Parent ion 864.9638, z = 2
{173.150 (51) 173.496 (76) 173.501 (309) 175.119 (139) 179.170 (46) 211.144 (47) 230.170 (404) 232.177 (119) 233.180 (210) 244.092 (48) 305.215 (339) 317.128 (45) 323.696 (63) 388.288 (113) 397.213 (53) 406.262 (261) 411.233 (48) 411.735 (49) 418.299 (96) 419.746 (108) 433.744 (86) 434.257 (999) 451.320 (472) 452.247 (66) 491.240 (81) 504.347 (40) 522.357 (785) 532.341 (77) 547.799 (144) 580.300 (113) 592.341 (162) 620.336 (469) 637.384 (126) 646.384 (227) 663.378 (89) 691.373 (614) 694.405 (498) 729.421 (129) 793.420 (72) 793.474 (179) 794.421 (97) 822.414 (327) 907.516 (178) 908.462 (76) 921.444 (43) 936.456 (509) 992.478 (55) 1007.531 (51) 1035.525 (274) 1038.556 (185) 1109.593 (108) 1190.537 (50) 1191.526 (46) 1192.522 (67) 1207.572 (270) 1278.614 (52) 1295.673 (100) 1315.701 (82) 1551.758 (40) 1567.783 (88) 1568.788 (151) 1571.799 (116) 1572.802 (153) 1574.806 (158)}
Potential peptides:
  [TMTpro]-EWAMNVGDAK[TMTpro] - 99%
Calculated mass: 1727.9162 Da
Precursor error: -1.8 ppm
Intensity explained: 65%
Bond coverage: 9 of 9
Protein match: Catechol O-methyltransferase (Comt, P22734)
Residues: 80-89
Organism: Rattus norvegicus
Precursor neutral mass: 1727.913 Da
What each peak is: {"int(GDA)": 244.092, "intact tag": 305.215, "int(AMN)": 317.128, "a1": 406.262, "b1": 434.257, "y1": 451.320, "y2-H2O": 504.347, "y2": 522.357, "a2": 592.341, "b2": 620.336, "y3": 637.384, "a3": 663.378, "b3": 691.373, "y4": 694.405, "y5": 793.474, "a4": 794.421, "b4": 822.414, "y6": 907.516, "a5": 908.462, "b5": 936.456, "a6": 1007.531, "b6": 1035.525, "y7": 1038.556, "y8": 1109.593, "b8-NH3": 1190.537, "b8": 1207.572, "b9": 1278.614, "y9": 1295.673}

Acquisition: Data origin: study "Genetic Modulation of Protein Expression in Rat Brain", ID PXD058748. Sample source (organism): Rattus norvegicus. Experimental condition: material: whole brain. The proteins underwent trypsin digestion. Instrument used: Orbitrap Fusion. Fragmentation used: HCD.